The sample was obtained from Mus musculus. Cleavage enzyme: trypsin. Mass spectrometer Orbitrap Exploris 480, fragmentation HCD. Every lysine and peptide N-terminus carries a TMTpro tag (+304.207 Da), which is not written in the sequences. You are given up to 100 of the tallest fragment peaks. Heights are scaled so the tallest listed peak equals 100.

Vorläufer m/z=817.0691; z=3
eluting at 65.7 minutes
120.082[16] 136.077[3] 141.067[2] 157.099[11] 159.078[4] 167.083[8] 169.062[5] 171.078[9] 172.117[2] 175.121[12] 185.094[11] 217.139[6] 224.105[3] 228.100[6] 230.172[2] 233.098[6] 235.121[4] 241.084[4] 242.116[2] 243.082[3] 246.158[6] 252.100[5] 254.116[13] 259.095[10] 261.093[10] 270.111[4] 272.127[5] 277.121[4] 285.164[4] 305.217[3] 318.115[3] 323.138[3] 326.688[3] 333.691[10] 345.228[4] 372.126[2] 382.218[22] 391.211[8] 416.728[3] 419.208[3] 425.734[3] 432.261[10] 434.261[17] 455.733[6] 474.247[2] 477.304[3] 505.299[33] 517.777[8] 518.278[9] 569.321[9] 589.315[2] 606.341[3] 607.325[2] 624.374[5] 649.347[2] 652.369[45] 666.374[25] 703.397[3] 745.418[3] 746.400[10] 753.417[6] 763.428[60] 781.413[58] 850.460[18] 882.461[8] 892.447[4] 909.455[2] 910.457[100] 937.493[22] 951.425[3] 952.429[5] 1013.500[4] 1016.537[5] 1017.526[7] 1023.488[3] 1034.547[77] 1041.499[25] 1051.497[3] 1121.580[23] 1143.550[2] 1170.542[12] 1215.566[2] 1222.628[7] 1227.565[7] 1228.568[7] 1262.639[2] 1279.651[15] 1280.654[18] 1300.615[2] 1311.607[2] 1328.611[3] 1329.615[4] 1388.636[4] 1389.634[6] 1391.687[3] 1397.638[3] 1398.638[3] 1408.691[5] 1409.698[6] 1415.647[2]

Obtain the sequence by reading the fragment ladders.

Precursor m/z = 817.0691, charge = 3+, neutral mass = 2448.185 Da.

y series from the C-terminal end, starting value H2O + H+ (19.018):
y1 175.121: +156.103 = R
y2 246.158: +71.037 = A
y3 345.228: +99.070 = V
y4 432.261: +87.033 = S
y5 569.321: +137.060 = H
y6 666.374: +97.053 = P
y7 763.428: +97.054 = P
y8 850.460: +87.032 = S
y9 937.493: +87.033 = S
y10 1034.547: +97.054 = P
y11 1121.580: +87.033 = S
y12 1222.628: +101.048 = T
y13 1279.651: +57.023 = G
y14 1408.691: +129.040 = E
Beyond the last y ion, up to the whole peptide (MH+): 1040.50 = a stretch of undetermined residues

b fragments, read from the N-terminus, starting with one proton (1.007):
b1 434.261: +433.254 = E with the terminal +304.21
b2 505.299: +71.038 = A
b3 652.369: +147.070 = F
b4 781.413: +129.044 = E
b5 910.457: +129.044 = E
b6 1041.499: +131.042 = M
b7 1170.542: +129.043 = E
b8 1227.565: +57.023 = G
b9 1328.611: +101.046 = T
b10 1415.647: +87.036 = S

Matched peptide: EAFEEMEGTSPSSPPHSVAR. Calculated mass: 2448.155 Da.

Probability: 0.99
Fragment matches:
ion	m/z
b5	910.457
y10	1034.547
y7	763.428
b4	781.413
b3	652.369
b2	505.299
y6	666.374
b6	1041.499
y11	1121.580
y9	937.493
y7++	382.218
y8	850.460
y13 iso1	1280.654
b1	434.261
imm. F	120.082
y13	1279.651
int SPS-H2O	254.116
b7	1170.542
y1	175.121
int SP	185.094
int SP-CO	157.099
y4	432.261
int EM	261.093
y7-NH3	746.400
int EE	259.095
y6++	333.691
y5	569.321
int PPHSV	518.278
int SP-H2O	167.083
a5	882.461
y10++	517.777
b8 iso1	1228.568
b8	1227.565
y10-NH3	1017.526
y12	1222.628
int EM-CO	233.098
y2	246.158
y14 iso1	1409.698
a4	753.417
int SPS	272.127
y10-H2O	1016.537
a3	624.374
y14	1408.691
int EE-H2O	241.084
y3	345.228
b5-H2O	892.447
y5++	285.164
int PH	235.121
int FE	277.121
a6	1013.500
b9 iso1	1329.615
int GT	159.078
int SPPH	419.208
int MEG	318.115
y7-H2O	745.418
b9	1328.611
b10-H2O iso1	1398.638
tag ion	305.217
y8-H2O++	416.728
int EM-H2O	243.082
b10-H2O	1397.638
y8++	425.734
b6-H2O	1023.488
a2	477.304
y6-NH3	649.347
int PPHSVA	589.315
int GT-H2O	141.067
b10	1415.647
a9	1300.615